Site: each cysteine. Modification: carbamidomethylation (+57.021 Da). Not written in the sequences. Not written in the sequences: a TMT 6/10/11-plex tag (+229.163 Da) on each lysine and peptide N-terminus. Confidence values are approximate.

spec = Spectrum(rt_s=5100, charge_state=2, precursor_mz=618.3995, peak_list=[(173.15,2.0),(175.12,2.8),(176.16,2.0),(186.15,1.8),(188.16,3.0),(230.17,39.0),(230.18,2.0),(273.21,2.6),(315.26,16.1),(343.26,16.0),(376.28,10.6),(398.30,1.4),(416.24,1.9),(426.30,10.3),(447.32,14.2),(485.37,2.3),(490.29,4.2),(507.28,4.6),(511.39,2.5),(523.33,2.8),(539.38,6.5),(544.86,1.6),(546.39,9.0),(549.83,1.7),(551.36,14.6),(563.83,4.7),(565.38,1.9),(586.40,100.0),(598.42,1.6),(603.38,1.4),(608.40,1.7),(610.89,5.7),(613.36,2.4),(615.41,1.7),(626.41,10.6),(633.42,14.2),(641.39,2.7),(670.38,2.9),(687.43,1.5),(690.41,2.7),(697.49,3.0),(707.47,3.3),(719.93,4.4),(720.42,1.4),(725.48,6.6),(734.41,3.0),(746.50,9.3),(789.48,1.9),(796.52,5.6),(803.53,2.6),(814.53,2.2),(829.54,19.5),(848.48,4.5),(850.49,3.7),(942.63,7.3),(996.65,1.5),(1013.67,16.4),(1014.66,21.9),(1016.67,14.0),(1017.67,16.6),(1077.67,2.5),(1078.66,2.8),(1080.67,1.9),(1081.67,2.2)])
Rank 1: LM[Oxidation]LSVAK, very high
Modifications: oxidation on M2; Chemical formula: C50[13C]8H104N10[15N]2O14S; Monoisotopic mass: 1234.7725 Da; Explained intensity: 61%; Backbone bonds with an ion: 6 of 6; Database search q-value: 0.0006; From protein: CoA-substrate-specific enzyme activase (Dhaf_2933, B8FYN3); Protein positions: 1399-1405; Protein's organism: Desulfitobacterium hafniense
Assigned peaks: y1 (376.28); y2 (447.32); y3 (546.39); y4 (633.42); y5 (746.50); b1 (343.26); b2 (490.29); b3 (603.38); b4 (690.41); b5 (789.48); y4-H2O (615.41); y6-CH4SO (829.54); b2-CH4SO (426.30); b3-CH4SO (539.38); b4-CH4SO (626.41); b5-CH4SO (725.48); b6-CH4SO (796.52); a1 (315.26); p-CH4SO++ (586.40); intact tag (230.17)

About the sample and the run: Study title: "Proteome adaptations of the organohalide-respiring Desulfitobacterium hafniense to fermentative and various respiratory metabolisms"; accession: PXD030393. Organism: Desulfitobacterium hafniense DCB-2. Experimental condition: strain: DCB-2; material: cells; extract: OFF-Gel peptide fraction; fraction: 12. The proteins underwent trypsin digestion. The instrument was Orbitrap Fusion Lumos, and the fragmentation method was HCD.